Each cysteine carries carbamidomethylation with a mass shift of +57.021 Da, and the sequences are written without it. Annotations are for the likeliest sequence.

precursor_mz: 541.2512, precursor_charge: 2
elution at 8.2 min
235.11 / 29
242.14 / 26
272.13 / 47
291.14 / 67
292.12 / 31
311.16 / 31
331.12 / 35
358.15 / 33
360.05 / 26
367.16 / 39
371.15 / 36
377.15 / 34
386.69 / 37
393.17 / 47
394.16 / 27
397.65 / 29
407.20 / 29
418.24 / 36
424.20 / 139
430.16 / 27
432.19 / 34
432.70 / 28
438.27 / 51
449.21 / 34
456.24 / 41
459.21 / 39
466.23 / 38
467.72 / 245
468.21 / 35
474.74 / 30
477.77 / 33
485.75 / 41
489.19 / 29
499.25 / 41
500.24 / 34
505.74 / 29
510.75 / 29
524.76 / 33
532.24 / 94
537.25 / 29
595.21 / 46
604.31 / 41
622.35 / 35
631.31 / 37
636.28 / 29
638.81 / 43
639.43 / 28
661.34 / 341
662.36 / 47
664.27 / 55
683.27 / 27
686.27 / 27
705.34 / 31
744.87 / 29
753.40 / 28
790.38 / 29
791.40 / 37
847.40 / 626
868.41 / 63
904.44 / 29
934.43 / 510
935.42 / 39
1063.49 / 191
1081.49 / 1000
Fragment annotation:
- 418.24: y3
- 604.31: y4
- 661.34: y5
- 790.38: y6
- 847.40: y7
- 424.20: y7++
- 934.43: y8
- 467.72: y8++
- 235.11: b2
- 292.12: b3
- 664.27: b6
- 386.69: y6-H2O++
- 459.21: y8-NH3++
- 532.24: precursor-H2O++
- 1081.49: precursor
- 272.13: DR internal
- 331.12: SGEG internal
Sequence: FSGEGWDRK
Conf.: secure
Mods: none
Precursor error: -10.2 ppm
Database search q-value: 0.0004
Residues whose order the peaks leave open: D7-K9

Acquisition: The peptides come from proteins digested with trypsin.